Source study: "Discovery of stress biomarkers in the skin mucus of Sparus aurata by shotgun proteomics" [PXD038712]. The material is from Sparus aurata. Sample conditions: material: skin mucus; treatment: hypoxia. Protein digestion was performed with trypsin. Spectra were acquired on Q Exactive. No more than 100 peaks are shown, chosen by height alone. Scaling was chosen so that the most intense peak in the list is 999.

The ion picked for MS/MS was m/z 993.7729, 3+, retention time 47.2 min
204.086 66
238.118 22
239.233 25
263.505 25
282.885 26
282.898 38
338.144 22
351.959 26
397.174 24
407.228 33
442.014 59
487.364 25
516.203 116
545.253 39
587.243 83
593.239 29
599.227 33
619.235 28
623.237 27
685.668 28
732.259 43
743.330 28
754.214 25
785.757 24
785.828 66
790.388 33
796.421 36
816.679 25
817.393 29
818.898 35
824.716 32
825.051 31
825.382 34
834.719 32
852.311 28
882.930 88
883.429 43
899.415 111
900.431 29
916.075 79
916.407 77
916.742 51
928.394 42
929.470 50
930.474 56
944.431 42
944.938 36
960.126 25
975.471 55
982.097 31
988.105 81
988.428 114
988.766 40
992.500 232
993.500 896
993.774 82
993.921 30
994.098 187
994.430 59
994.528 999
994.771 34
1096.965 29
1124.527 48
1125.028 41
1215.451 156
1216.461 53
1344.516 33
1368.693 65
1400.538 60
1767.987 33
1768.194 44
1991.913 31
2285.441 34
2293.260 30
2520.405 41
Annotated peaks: 732.259 -> y6 | 1215.451 -> y11 | 1400.538 -> y14 +GGA | 928.394 -> y19²⁺ | 516.203 -> b4 | 587.243 -> b5 +A | 899.415 -> b8 +PSK | 1124.527 -> b10 +PQ | 790.388 -> b15²⁺ | 818.898 -> b16²⁺ +G | 882.930 -> b18²⁺ +GA | 599.227 -> y5-H2O | 988.105 -> parent-NH3³⁺ | 993.774 -> parent³⁺ | 883.429 -> b18²⁺ iso1 | 1216.461 -> y11 iso1
Proposed sequence: RDEDAPSKPQPSASLGGAPEAADDHMDTN (90%)
Modifications: none
Calculated monoisotopic mass: 2978.2948 Da
Precursor mass error: +0.7 ppm
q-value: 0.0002
Precursor neutral mass: 2978.297 Da